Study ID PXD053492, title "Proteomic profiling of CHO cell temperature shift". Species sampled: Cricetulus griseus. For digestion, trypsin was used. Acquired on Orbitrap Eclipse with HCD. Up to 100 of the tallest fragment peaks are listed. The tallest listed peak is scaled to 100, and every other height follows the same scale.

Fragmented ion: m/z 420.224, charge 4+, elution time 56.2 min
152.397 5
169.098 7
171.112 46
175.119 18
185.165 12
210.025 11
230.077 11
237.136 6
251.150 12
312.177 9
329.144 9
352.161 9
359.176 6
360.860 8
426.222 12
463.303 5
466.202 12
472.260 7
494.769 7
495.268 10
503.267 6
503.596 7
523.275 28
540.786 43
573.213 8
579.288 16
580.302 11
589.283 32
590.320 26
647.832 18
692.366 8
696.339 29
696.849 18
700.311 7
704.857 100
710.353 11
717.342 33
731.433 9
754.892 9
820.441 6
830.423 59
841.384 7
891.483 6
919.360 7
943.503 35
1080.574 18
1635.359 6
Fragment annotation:
* 175.12 = y1
* 312.18 = y2
* 426.22 = y3
* 589.28 = y4
* 717.34 = y5
* 359.18 = y5^2+
* 830.42 = y6
* 943.50 = y7
* 472.26 = y7^2+
* 1080.57 = y8
* 540.79 = y8^2+
* 360.86 = y8^3+
* 590.32 = y9^2+
* 647.83 = y10^2+
* 704.86 = y11^2+
* 503.27 = y12^3+
* 171.11 = b2
* 700.31 = y5-NH3
* 696.34 = y11-NH3^2+
* 580.30 = b6-H2O
* 230.08 = int. ND
* 237.14 = int. VH
* 251.15 = int. HL
* 329.14 = int. VND
* 352.16 = int. DVH
* 463.30 = int. VHLL
* 466.20 = int. NDVH
Assignment: VAVNDVHLLQYNHR 0.99
Theoretical neutral mass: 1676.8747 Da
Intensity explained: 75%
Bonds covered: 12 of 13
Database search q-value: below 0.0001
Order not fixed by the main ion series: V1-A2